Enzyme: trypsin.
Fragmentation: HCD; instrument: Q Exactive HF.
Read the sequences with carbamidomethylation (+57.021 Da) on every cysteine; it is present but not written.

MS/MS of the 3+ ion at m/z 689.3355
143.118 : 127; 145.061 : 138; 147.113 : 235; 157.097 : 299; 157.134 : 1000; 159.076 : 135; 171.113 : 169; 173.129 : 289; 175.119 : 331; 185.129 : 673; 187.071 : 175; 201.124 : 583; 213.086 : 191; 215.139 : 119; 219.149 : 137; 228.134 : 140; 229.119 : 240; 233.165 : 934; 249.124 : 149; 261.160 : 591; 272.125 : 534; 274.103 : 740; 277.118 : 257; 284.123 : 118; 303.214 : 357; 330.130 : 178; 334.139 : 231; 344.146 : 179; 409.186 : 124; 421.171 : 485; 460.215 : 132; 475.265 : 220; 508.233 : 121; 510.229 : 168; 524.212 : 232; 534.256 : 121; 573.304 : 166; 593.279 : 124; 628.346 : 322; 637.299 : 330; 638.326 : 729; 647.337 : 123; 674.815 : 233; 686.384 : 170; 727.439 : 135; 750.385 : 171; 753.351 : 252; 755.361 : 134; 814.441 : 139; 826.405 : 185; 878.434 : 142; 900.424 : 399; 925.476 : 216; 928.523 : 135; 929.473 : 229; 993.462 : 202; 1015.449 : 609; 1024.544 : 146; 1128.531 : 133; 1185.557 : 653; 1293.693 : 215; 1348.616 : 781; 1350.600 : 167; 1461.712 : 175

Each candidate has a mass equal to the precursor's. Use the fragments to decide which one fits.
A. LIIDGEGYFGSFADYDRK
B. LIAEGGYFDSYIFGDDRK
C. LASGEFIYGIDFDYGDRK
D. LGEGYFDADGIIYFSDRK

Choice C (LASGEFIYGIDFDYGDRK). The b and y ions that match come to 2 for A, 2 for B, 15 for C and 3 for D.

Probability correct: 0.99
What each peak is: 147.113 is y1; 157.134 is a2; 185.129 is b2; 274.103 is internal SGE; 303.214 is y2; 334.139 is internal GEF; 421.171 is internal SGEF; 475.265 is y4; 508.233 is y8^2; 593.279 is y10^2; 638.326 is y5; 674.815 is y11^2; 753.351 is y6; 900.424 is y7; 1015.449 is y8; 1128.531 is y9; 1185.557 is y10; 1348.616 is y11; 1461.712 is y12